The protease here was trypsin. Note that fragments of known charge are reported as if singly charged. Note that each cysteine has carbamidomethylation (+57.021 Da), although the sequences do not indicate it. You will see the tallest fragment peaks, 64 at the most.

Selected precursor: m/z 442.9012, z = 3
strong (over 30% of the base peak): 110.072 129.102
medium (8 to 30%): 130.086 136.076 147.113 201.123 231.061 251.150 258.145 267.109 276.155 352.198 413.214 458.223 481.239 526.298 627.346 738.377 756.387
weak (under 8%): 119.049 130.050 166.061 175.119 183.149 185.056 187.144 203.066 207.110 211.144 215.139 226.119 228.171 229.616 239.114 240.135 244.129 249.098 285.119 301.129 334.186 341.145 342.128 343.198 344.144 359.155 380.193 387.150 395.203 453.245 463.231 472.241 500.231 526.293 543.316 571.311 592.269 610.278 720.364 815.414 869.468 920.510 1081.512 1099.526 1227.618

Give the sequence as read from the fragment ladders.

The precursor is at m/z 442.9012, its charge is 3+, and its neutral mass is 1325.682 Da.

With water plus a proton (19.018) as the starting point, the y ladder from the C-terminus reads:
y1 147.113: +128.095 = K
y2 276.155: +129.042 = E
y3 413.214: +137.059 = H
y4 526.298: +113.084 = L/I
y5 627.346: +101.048 = T
y6 756.387: +129.041 = E
y7 869.468: +113.081 = L/I
y9 1099.526: +230.058 = tentatively D + D
y10 1227.618: +128.092 = K
Whole peptide (MH+) minus the last y ion: 99.07 = V

b ladder, starting at 1.007 for a proton, read from the N-terminus:
b2 228.171: +227.164 = a gap that could be K + V
b3 343.198: +115.027 = D
b4 458.223: +115.025 = D
b5 571.311: +113.088 = L/I

The assignment is VKDDIETLHEK, and calculation gives its mass as 1325.683 Da. Note that the steps do not separate L from I.

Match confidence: 99%
Marked peaks:
147.113: y1+ +K
276.155: y2+ +E
413.214: y3+ +H
207.110: y3++
526.298: y4+ +L
627.346: y5+ +T
756.387: y6+ +E
869.468: y7+ +I
1099.526: y9+ +DD
1227.618: y10+ +K
228.171: b2+ +VK
343.198: b3+ +D
458.223: b4+ +D
229.616: b4++
571.311: b5+ +I
129.102: y1-H2O+
130.086: y1-NH3+
258.145: y2-H2O+
395.203: y3-H2O+
738.377: y6-H2O+
1081.512: y9-H2O+
211.144: b2-NH3+
543.316: a5+
187.144: internal-TL-CO
203.066: internal-DD-CO
215.139: internal-TL
231.061: internal-DD
239.114: internal-HE-CO
244.129: internal-KD
249.098: internal-HE-H2O
251.150: internal-LH
267.109: internal-HE
334.186: internal-TLH-H2O
344.144: internal-DDI
352.198: internal-TLH
359.155: internal-KDD
380.193: internal-LHE
472.241: internal-KDDI
481.239: internal-ETLH
110.072: Imm-H